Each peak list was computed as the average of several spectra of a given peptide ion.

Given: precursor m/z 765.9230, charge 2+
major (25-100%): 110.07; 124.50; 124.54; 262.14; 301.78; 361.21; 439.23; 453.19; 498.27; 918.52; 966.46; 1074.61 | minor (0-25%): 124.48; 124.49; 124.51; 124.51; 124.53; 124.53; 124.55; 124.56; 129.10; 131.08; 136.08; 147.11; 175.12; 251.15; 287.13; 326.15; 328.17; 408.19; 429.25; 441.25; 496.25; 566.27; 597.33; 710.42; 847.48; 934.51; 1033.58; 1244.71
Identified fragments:
ion	m/z
y1 +K	147.11
y2 +D	262.14
y3 +V	361.21
y4 +H	498.27
y5 +V	597.33
y6 +L	710.42
y7 +H	847.48
y8 +A	918.52
y10 +GV	1074.61
y12 +GL	1244.71
b4	287.13
b11	934.51
b12 +V	1033.58
y1-H2O	129.10
b5-H2O	326.15
b6-H2O	439.23
b7-H2O	496.25
int. HL	251.15
immonium H	110.07
Interpretation: GAGTGLGVAHLVHVDK
P(correct): 0.99
Modifications: none | Elemental formula: C67H111N21O20 | Theoretical neutral mass: 1529.8314 Da | Explained intensity: 48% | Source protein: Glucokinase (glk, P0A6V8)

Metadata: Organism(s): Escherichia coli. Fragmentation used: HCD.